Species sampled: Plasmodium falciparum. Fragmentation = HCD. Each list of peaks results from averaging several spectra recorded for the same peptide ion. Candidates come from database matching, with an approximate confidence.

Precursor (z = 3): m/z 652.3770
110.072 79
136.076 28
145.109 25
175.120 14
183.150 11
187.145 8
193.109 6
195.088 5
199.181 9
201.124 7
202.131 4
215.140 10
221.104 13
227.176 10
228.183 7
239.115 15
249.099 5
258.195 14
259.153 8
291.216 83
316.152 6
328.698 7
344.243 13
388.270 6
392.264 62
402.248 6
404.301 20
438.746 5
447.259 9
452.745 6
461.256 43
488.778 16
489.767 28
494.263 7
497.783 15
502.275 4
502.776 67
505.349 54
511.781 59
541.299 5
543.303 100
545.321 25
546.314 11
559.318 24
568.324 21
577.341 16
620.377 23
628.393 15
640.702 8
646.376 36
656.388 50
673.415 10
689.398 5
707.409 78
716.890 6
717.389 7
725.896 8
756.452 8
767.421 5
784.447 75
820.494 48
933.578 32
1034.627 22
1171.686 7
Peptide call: (+144.10)-GGIGNIQHTLISDITK(+144.10)
Chance of being right: 0.99
Formula: C80[13C]6H147N23[15N]2O26
Explained intensity: 81%
Annotation: 110.072: imm. H | 145.109: whole tag | 187.145: TL-CO internal | 199.181: LI-CO internal | 201.124: IS internal | 202.131: b1 | 215.140: TL internal | 221.104: HT-H2O internal | 227.176: LI internal | 239.115: HT internal | 259.153: b2 | 291.216: y1 | 316.152: ISD internal | 344.243: a3 | 392.264: y2 | 452.745: b8-NH3++ | 461.256: b8++ | 502.776: b9-H2O++ | 505.349: y3 | 511.781: b9++ | 543.303: b5 | 559.318: b10-H2O++ | 568.324: b10++ | 577.341: y9-H2O++ | 620.377: y4 | 628.393: a6 | 646.376: precursor-H2O+++ | 656.388: b6 | 689.398: y5-H2O | 707.409: y5 | 716.890: b13-H2O++ | 717.389: b13-NH3++ | 725.896: b13++ | 756.452: a7 | 767.421: b7-NH3 | 784.447: b7 | 820.494: y6 | 933.578: y7 | 1034.627: y8 | 1171.686: y9